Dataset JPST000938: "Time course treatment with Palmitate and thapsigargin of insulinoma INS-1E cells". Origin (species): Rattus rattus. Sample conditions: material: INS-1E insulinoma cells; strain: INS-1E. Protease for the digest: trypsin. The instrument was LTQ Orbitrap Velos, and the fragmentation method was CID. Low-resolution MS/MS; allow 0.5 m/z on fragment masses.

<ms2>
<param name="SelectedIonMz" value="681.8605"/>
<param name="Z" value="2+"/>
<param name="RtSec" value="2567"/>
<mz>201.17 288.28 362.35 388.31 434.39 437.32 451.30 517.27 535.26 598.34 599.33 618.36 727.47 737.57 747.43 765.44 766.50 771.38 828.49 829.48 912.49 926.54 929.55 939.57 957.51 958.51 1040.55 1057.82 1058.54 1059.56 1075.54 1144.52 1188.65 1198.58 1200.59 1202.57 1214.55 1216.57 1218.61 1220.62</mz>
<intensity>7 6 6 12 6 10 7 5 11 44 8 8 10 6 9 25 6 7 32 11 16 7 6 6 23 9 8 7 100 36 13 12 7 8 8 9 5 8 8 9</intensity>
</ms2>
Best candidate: (itraq8)-TETEFYLR [0.99]
Modified residues: an iTRAQ 8-plex tag on the N-terminus; Chemical formula: C55[13C]7H95N14[15N]O19; Precursor error: -5.1 ppm; Matched intensity: 73%; Source protein: Beta-mannosidase (Manba, Q4FZV0); Position in protein: 632-639; Observed mass: 1361.706 Da
Ion assignments: y2 at 288.28; y3 at 451.30; y4 at 598.34; y5 at 727.47; y6 at 828.49; y7 at 957.51; b2 at 535.26; b4 at 765.44; b5 at 912.49; b6 at 1075.54; b7 at 1188.65; y3-NH3 at 434.39; y7-H2O at 939.57; b2-H2O at 517.27; b3-H2O at 618.36; b4-H2O at 747.43; b6-NH3 at 1058.54; y4 iso1 at 599.33; b4 iso1 at 766.50; y6 iso1 at 829.48; y7 iso1 at 958.51; b6-NH3 iso1 at 1059.56